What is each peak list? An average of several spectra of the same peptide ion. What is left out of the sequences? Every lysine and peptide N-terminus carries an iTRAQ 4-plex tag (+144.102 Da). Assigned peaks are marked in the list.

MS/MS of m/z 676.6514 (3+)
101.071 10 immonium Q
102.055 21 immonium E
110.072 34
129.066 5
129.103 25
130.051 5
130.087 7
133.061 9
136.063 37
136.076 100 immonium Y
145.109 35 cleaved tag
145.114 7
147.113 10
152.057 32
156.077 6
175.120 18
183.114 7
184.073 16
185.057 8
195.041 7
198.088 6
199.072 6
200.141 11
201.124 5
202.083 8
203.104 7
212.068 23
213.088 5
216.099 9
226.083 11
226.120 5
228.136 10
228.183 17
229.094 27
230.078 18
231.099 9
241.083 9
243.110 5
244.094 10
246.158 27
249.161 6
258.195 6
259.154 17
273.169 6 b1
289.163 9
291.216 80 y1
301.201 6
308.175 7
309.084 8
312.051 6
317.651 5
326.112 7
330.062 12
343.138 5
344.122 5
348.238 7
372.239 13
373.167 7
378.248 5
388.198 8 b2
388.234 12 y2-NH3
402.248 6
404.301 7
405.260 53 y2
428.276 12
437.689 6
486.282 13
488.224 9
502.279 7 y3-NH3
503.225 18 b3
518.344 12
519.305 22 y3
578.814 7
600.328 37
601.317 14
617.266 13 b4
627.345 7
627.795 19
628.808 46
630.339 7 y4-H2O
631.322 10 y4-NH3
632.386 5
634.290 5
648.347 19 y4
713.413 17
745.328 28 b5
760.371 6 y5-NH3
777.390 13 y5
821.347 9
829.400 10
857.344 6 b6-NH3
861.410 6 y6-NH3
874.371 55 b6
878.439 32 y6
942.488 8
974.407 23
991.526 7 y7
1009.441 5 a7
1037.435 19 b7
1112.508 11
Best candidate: QDDNQEYITEENNK, confident, 99%
Mods: only the fixed ones | Formula: C78[13C]6H130N22[15N]2O34 | Theoretical neutral mass: 2026.9323 Da

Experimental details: The sample analysed here came from Plasmodium falciparum. The technique used to fragment the peptides was HCD.